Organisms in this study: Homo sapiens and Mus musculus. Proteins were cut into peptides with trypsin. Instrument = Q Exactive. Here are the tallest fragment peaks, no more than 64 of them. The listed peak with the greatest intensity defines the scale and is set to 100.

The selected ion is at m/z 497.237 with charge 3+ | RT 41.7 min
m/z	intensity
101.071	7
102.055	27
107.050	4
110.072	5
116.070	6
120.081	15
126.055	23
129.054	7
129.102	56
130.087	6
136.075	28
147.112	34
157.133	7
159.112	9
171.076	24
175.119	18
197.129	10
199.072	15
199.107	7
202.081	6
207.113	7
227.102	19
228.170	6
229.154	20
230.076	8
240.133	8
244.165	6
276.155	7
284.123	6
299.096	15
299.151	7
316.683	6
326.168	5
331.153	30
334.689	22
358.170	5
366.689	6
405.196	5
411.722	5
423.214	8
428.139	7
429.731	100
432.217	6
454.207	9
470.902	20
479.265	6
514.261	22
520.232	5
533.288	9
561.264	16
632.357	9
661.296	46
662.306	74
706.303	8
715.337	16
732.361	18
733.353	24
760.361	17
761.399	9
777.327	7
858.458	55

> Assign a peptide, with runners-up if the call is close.
ESNDSVPEVKEEK - near certain

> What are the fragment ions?
102.055 (a1); 129.102 (y1-H2O); 130.087 (y1-NH3); 147.112 (y1); 199.072 (b2-H2O); 276.155 (y2); 316.683 (y5 2+); 326.168 (VPE internal); 405.196 (y3); 428.139 (b4-H2O); 429.731 (y7 2+); 479.265 (y8 2+); 533.288 (y4); 632.357 (y5); 761.399 (y6); 858.458 (y7)

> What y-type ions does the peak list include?
y1, y2, y3, y4, y5, y6, y7 and y8.